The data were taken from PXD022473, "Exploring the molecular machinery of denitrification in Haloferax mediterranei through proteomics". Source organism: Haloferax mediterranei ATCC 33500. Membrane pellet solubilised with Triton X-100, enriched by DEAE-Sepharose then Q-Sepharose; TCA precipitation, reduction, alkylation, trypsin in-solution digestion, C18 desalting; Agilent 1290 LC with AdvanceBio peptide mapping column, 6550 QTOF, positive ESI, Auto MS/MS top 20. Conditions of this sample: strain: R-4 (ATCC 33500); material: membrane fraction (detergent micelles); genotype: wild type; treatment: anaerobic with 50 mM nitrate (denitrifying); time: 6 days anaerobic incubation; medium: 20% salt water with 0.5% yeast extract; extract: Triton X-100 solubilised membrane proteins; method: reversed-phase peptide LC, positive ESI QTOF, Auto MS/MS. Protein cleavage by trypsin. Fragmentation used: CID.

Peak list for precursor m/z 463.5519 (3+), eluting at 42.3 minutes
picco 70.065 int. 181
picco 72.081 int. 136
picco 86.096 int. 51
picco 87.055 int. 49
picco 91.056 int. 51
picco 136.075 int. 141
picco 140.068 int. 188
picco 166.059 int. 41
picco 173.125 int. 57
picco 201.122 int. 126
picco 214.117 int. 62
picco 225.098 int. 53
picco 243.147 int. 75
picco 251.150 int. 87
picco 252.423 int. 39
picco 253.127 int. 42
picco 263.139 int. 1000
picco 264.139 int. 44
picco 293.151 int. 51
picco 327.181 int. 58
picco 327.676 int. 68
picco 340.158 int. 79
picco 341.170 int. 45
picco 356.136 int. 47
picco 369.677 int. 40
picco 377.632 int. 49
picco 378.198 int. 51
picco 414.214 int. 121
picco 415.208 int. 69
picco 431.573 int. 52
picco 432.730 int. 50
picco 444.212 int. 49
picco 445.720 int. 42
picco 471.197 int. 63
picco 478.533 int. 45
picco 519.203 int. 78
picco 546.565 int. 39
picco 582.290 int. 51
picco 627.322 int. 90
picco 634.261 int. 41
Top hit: LHYVNAGYMSHP
Match confidence: very high
Modified residues: none; Monoisotopic mass: 1387.6343 Da; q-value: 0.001; Source protein: Membrane protein (aniA, I3R6M2); Protein positions: 278-289; Organism: Haloferax mediterranei; Measured neutral mass: 1387.634 Da; Cleavage: one end was not made by the enzyme
Fragment ions:
P immonium	70.065
V immonium	72.081
L/I immonium	86.096
N immonium	87.055
Y immonium	136.075
b2	251.150
y2	253.127
y3	340.158
b6-NH3 2+	341.170
int. MSH	356.136
b7-NH3 2+	369.677
b7 2+	378.198
b3	414.214
y4	471.197
int. YMSH	519.203
b5	627.322
y5	634.261